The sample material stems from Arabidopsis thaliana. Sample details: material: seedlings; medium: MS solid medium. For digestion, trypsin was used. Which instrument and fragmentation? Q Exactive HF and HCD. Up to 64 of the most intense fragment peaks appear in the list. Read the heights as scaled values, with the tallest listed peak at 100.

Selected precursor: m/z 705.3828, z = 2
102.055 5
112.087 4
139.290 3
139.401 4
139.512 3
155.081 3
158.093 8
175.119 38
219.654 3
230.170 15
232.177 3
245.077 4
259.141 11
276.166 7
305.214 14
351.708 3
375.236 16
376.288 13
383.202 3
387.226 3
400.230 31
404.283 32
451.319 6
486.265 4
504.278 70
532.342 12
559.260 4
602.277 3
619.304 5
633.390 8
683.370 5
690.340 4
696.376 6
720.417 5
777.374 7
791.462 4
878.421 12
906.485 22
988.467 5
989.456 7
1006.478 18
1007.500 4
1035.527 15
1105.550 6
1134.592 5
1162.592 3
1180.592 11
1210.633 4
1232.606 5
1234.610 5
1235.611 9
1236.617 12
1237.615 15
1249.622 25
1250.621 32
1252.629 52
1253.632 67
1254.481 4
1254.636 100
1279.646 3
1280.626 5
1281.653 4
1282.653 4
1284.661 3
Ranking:
  [TMTpro]-VQTSADEVTR (99%)
Bonds covered: 9 of 9 | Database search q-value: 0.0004 | Observed mass: 1408.751 Da | Order not fixed by the main ion series: none
Explained peaks: [(102.055, "imm. E"), (112.087, "imm. R-NH3"), (158.093, "y1-NH3"), (175.119, "y1"), (245.077, "internal DE"), (259.141, "y2-NH3"), (276.166, "y2"), (305.214, "intact tag"), (375.236, "y3"), (376.288, "a1"), (404.283, "b1"), (486.265, "y4-H2O"), (504.278, "y4"), (532.342, "b2"), (602.277, "y5-NH3"), (619.304, "y5"), (633.390, "b3"), (690.340, "y6"), (696.376, "prec-H2O^2+"), (720.417, "b4"), (777.374, "y7"), (791.462, "b5"), (878.421, "y8"), (906.485, "b6"), (988.467, "y9-H2O"), (989.456, "y9-NH3"), (1006.478, "y9"), (1035.527, "b7"), (1134.592, "b8")]